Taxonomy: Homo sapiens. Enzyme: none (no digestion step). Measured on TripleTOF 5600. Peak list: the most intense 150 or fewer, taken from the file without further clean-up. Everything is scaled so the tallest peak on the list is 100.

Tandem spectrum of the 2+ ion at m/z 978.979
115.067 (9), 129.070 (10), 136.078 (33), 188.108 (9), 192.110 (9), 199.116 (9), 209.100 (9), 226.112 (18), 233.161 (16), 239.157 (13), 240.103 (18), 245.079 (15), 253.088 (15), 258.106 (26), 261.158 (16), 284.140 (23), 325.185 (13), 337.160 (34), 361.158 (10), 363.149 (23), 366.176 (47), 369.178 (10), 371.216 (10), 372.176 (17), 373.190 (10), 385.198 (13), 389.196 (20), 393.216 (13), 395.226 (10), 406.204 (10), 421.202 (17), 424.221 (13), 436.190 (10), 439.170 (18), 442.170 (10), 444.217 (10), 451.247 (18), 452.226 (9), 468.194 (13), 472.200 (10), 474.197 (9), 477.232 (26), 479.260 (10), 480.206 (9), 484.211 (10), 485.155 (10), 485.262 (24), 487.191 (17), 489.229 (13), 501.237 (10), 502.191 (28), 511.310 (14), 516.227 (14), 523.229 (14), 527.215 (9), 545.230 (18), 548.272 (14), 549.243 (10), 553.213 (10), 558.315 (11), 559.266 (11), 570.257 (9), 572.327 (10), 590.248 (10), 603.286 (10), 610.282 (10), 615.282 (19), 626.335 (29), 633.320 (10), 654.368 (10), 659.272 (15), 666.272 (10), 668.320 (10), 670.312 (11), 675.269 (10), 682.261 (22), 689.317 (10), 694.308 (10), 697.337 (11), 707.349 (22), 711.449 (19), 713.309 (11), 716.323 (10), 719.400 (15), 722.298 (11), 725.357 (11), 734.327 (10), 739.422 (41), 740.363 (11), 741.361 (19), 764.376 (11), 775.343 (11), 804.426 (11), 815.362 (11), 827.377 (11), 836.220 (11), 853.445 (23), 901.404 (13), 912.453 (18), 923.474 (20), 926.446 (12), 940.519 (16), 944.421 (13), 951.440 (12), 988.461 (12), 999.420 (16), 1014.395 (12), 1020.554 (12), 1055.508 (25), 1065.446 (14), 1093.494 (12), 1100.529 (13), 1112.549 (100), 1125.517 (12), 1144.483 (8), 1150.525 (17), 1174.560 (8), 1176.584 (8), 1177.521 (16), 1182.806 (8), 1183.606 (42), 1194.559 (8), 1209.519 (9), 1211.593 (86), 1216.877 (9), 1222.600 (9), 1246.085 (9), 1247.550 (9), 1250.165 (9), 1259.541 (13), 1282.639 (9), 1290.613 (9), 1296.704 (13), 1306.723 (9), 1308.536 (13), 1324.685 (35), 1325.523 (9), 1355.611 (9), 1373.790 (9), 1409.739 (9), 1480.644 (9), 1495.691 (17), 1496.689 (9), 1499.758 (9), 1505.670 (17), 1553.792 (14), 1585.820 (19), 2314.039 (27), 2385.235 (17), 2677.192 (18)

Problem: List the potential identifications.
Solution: FILHDINSDGVLDEQEL 99%

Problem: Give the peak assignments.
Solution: [(233.161, "a2"), (261.158, "b2"), (366.176, "int LHD"), (372.176, "y3-17"), (389.196, "y3"), (479.260, "int ILHD"), (511.310, "b4"), (626.335, "b5"), (739.422, "b6"), (853.445, "b7"), (923.474, "b8-17"), (1055.508, "b9"), (1112.549, "b10"), (1183.606, "a11"), (1194.559, "b11-17"), (1211.593, "b11"), (1324.685, "b12")]